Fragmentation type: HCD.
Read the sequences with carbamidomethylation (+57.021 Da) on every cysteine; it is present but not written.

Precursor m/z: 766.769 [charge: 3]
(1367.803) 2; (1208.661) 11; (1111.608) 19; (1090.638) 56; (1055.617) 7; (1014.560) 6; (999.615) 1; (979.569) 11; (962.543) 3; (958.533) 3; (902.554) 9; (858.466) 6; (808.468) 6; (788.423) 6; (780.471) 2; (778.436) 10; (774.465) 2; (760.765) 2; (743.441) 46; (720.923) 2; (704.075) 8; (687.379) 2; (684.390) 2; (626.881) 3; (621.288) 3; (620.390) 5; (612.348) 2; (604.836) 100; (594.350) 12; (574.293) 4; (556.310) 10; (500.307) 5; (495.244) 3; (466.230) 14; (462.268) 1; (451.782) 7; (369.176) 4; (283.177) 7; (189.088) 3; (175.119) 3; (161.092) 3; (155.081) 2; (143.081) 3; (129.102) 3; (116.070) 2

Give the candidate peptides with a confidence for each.
STPGLRPVPGKPPGVDPLASSLR - high

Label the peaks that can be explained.
- 155.081: int(PG)
- 161.092: a2
- 175.119: y1
- 189.088: b2
- 283.177: int(PGK)
- 369.176: int(PGVD)
- 462.268: y4
- 466.230: int(PPGVD)
- 556.310: y11(2+)
- 594.350: b12(2+)
- 604.836: y12(2+)
- 612.348: b6
- 620.390: int(PGLRPV)
- 704.075: y21(3+)
- 720.923: b15(2+)
- 743.441: y7
- 760.765: parent-18(3+)
- 778.436: b16(2+)
- 780.471: a8
- 808.468: b8
- 858.466: y8
- 962.543: b10
- 1014.560: y10
- 1055.617: y21(2+)
- 1090.638: b11
- 1111.608: y11
- 1208.661: y12